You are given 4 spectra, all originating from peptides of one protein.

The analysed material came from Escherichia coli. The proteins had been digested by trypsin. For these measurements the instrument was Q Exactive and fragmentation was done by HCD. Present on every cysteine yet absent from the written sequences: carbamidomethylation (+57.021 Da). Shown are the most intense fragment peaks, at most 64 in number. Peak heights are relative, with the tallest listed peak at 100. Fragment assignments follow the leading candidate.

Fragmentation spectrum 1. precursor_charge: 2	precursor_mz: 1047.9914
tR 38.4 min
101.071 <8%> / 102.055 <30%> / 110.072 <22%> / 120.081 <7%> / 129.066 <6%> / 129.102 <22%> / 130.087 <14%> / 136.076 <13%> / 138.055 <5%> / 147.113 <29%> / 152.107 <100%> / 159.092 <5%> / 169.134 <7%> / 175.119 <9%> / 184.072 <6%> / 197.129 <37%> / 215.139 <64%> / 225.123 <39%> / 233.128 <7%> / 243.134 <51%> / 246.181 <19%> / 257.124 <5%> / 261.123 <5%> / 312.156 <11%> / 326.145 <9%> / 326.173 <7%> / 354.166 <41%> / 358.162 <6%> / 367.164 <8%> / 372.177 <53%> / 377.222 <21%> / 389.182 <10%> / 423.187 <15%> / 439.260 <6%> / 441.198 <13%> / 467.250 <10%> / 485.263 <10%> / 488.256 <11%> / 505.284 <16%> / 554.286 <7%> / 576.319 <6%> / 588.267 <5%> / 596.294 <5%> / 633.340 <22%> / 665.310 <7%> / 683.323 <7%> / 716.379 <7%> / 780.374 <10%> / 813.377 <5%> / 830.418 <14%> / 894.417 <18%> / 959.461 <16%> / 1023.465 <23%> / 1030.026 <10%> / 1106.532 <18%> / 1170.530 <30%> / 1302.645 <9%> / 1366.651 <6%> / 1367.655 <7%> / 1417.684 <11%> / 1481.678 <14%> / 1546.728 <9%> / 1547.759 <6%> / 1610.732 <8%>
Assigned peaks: 147.11: y1 +K, 246.18: y2 +V, 377.22: y3 +M, 505.28: y4 +Q, 576.32: y5 +A, 633.34: y6 +G, 780.37: y7 +M(ox), 894.42: y8 +N, 1023.47: y9 +E, 1170.53: y10 +F, 1366.65: y11 +K(cr), 1481.68: y12 +D, 1610.73: y13 +E, 243.13: b2 +EI, 372.18: b3 +E, 485.26: b4 +L, 129.10: y1-H2O, 130.09: y1-NH3, 488.26: y4-NH3, 716.38: y7-CH4SO, 830.42: y8-CH4SO, 959.46: y9-CH4SO, 1106.53: y10-CH4SO, 1302.65: y11-CH4SO, 1417.68: y12-CH4SO, 1546.73: y13-CH4SO, 225.12: b2-H2O, 354.17: b3-H2O, 467.25: b4-H2O, 596.29: b5-H2O, 102.06: a1, 215.14: a2, 129.07: internal GA, 257.12: internal GAQ, 312.16: internal DK(cr), 358.16: internal LED, 423.19: internal EDK(cr)-H2O, 441.20: internal EDK(cr), 554.29: internal LEDK(cr), 588.27: internal EDK(cr)F, 101.07: Imm-Q, 120.08: Imm-F, 1367.66: y11 iso1
Sequence: EIELEDK(cr)FENM(ox)GAQMVK, confident, 99%

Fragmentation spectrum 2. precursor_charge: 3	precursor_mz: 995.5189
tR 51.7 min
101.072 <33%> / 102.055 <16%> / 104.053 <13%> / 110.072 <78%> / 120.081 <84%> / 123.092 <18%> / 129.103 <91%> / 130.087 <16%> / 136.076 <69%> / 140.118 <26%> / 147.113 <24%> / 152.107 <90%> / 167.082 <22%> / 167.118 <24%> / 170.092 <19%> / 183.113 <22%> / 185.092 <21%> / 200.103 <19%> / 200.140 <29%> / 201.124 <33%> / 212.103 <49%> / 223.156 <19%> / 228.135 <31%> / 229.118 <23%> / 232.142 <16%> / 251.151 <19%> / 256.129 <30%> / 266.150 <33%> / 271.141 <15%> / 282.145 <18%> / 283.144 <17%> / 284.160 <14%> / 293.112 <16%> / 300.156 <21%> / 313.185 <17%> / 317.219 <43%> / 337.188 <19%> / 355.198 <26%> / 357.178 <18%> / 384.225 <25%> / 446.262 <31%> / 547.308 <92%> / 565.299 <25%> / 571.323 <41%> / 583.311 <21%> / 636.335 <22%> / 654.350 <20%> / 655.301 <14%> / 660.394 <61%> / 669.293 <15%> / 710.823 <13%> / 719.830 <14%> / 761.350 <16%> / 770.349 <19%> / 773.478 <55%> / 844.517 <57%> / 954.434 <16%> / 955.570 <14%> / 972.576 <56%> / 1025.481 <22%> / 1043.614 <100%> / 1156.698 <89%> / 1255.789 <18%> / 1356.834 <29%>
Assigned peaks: 147.11: y1 +K, 317.22: y3 +GL, 446.26: y4 +E, 547.31: y5 +T, 660.39: y6 +I, 773.48: y7 +I, 844.52: y8 +A, 972.58: y9 +Q, 1043.61: y10 +A, 1156.70: y11 +L, 229.12: b2 +EV, 300.16: b3 +A, 583.31: b5 +SK(cr), 654.35: b6 +A, 1025.48: b10, 129.10: y1-H2O, 130.09: y1-NH3, 282.15: b3-H2O, 565.30: b5-H2O, 636.34: b6-H2O, 719.83: b15-H2O(2+), 770.35: b16-H2O(2+), 102.06: a1, 201.12: a2, 200.10: internal AQ, 266.15: internal SK(cr)-H2O, 271.14: internal AQA, 284.16: internal SK(cr), 337.19: internal ASK(cr)-H2O, 355.20: internal ASK(cr), 384.23: internal LAQA, 101.07: Imm-Q
Sequence: EVASK(cr)ANDAAGDGTTTATVLAQAIITEGLK, confident, 99%

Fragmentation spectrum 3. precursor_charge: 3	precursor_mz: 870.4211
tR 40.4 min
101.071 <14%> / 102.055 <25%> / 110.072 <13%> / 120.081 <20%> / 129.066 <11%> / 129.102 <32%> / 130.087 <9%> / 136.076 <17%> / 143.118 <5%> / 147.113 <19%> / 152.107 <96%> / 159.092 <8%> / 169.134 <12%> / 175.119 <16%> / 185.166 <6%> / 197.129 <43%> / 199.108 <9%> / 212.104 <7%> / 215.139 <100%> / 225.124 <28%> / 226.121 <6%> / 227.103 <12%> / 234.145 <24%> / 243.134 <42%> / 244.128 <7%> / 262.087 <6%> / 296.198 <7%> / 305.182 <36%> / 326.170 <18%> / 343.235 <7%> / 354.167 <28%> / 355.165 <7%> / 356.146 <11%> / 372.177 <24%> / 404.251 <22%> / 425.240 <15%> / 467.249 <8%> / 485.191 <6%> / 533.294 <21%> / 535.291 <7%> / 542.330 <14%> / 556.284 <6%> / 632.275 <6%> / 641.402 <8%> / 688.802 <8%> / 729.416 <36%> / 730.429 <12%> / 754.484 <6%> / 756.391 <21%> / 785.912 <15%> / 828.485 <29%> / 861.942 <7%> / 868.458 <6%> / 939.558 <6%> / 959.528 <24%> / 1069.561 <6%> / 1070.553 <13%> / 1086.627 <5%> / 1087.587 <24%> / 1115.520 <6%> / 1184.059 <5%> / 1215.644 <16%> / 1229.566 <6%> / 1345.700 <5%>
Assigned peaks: 147.11: y1 +K, 234.15: y2 +S, 305.18: y3 +A, 404.25: y4 +V, 533.29: y5 +E, 729.42: y6 +K(cr), 828.49: y7 +V, 959.53: y8 +M, 1087.59: y9 +Q, 1215.64: y11 +GA, 1184.06: y20(2+), 243.13: b2 +EI, 372.18: b3 +E, 129.10: y1-H2O, 130.09: y1-NH3, 1070.55: y9-NH3, 535.29: y9-H2O(2+), 225.12: b2-H2O, 354.17: b3-H2O, 467.25: b4-H2O, 1115.52: b9-H2O, 1229.57: b10-H2O, 688.80: b11-H2O(2+), 102.06: a1, 215.14: a2, 129.07: internal GA, 244.13: internal DK, 262.09: internal NM(ox), 296.20: internal VK(cr), 326.17: internal K(cr)E, 425.24: internal VK(cr)E, 556.28: internal MVK(cr)E, 101.07: Imm-Q, 120.08: Imm-F
Sequence: EIELEDKFENM(ox)GAQMVK(cr)EVASK, confident, 99%

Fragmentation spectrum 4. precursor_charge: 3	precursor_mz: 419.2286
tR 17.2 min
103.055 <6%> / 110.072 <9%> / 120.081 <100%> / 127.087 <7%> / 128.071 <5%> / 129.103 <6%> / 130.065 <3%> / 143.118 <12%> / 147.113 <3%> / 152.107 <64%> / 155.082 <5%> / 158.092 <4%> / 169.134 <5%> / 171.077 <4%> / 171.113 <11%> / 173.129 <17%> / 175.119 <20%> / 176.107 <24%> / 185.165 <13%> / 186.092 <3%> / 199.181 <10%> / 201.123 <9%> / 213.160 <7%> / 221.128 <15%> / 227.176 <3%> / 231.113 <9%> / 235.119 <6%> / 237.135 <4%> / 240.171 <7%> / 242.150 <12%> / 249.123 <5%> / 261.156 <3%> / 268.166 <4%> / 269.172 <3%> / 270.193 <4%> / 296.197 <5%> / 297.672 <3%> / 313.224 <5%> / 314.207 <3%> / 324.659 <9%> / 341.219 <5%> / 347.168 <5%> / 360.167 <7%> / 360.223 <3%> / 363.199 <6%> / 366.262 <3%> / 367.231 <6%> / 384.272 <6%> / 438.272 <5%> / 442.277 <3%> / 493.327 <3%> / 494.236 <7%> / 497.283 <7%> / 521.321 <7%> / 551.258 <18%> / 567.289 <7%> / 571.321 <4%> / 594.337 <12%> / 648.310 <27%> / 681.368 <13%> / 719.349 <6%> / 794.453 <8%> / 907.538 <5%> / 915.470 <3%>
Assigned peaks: 175.12: y1 +R, 347.17: y3 +GD, 494.24: y4 +F, 551.26: y5 +G, 648.31: y6 +P, 324.66: y6(2+), 719.35: y7 +A, 915.47: y8 +K(cr), 171.11: b2 +VA, 242.15: b3 +A, 341.22: b4 +V, 269.17: b5(2+) +K(cr), 158.09: y1-NH3, 143.12: a2, 313.22: a4, 438.27: internal AAVK(cr), 120.08: Imm-F
Sequence: VAAVK(cr)APGFGDR, probable, 90%
Another precursor seems to contribute: FTVLISPHVNK/3 at m/z 418.91, with 147.11: y1, 249.12: b2, 261.16: y2, 360.22: y3, 497.28: y4, 594.34: y5, 681.37: y6, 794.45: y7, 907.54: y8

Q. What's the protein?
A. Chaperonin GroEL (groEL, P0A6F7).

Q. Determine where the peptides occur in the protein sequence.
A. EIELEDKFENMGAQMVK (59-75), EIELEDKFENMGAQMVKEVASK (59-80), EVASKANDAAGDGTTTATVLAQAIITEGLK (76-105), VAAVKAPGFGDR (273-284).

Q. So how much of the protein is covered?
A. 11% of the protein: 59 of 548 residues.